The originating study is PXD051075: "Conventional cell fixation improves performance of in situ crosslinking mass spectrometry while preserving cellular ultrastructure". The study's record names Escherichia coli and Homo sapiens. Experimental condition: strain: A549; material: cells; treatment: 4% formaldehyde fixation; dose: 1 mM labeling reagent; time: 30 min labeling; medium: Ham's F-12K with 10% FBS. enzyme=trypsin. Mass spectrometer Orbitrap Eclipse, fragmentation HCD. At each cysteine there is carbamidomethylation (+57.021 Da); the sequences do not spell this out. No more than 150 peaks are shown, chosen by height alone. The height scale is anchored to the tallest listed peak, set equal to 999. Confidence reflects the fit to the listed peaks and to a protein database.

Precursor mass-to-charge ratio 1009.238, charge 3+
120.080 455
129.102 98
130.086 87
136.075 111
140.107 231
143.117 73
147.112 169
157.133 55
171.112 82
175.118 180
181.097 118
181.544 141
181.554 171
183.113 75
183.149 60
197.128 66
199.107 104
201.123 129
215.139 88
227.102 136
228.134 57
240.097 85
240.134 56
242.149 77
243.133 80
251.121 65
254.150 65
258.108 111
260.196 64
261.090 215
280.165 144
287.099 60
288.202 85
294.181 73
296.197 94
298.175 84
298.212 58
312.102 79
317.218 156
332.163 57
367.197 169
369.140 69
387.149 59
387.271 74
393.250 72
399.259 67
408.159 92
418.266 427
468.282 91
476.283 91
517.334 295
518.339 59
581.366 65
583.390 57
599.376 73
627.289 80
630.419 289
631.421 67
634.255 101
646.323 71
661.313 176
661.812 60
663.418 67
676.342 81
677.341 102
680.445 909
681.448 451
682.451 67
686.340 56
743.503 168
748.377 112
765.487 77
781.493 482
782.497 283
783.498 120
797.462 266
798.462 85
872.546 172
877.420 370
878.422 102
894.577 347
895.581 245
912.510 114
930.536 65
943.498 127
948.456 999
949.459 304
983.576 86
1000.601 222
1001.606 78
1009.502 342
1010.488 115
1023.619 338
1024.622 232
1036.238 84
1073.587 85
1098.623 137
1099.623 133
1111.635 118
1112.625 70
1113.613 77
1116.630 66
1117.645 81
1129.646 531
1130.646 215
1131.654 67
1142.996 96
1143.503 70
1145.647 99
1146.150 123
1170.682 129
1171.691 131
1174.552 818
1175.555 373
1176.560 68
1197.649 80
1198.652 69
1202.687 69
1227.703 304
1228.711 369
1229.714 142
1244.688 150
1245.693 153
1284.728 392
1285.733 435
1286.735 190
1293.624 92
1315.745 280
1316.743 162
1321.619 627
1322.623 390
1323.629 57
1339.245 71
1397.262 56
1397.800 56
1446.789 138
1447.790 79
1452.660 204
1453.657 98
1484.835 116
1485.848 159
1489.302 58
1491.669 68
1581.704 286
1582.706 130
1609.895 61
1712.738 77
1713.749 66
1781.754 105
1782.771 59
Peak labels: y1 +R 175.118 | y2 +L 288.202 | y3 +V 387.271 | y5 +PV 583.390 | y6 +P 680.445 | y7 +T 781.493 | y8 +I 894.577 | y9 +E 1023.619 | y10 +F 1170.682 | y11 +G 1227.703 | y12 +G 1284.728 | y13 +L 1397.800 | y14 +S 1484.835 | b2 +VT 201.123 | b6 599.376 | b8 +K[Propionyl]M[Oxidation] 930.536 | b10 +SV 1116.630 | b11 +Q 1244.688 | y6-NH3 663.418 | b2-H2O 183.113 | b3-H2O 296.197 | b5-H2O 468.282 | b6-H2O 581.366 | b7-H2O 765.487 | b10-H2O 1098.623 | int. LGG 228.134 | int. PTV-H2O 280.165 | int. PPV 294.181 | int. PTV 298.175 | int. PPVV 393.250 | int. TLK[Propionyl] 399.259 | Imm-F 120.080 | y6 13C 681.448 | y6 13C2 682.451 | y7 13C 782.497 | y7 13C2 783.498 | y8 13C 895.581 | y9 13C 1024.622 | b10-H2O 13C 1099.623 | y10 13C 1171.691 | y11 13C 1228.711 | y11 13C2 1229.714 | b11 13C 1245.693 | y12 13C 1285.733 | y12 13C2 1286.735 | y14 13C 1485.848
Ranked matches: {"VTLATLK[Propionyl]M[Oxidation]SVQPTVSLGGFEITPPVVLR": "90%"}
Modifications: propionylation on K7 and oxidation on M8
Monoisotopic mass: 3024.6933 Da
Intensity explained: 36%
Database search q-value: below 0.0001
Source protein: Nucleophosmin (NPM1, P06748)
Position in protein: 74-101
Organism: Homo sapiens
Neutral mass: 3024.692 Da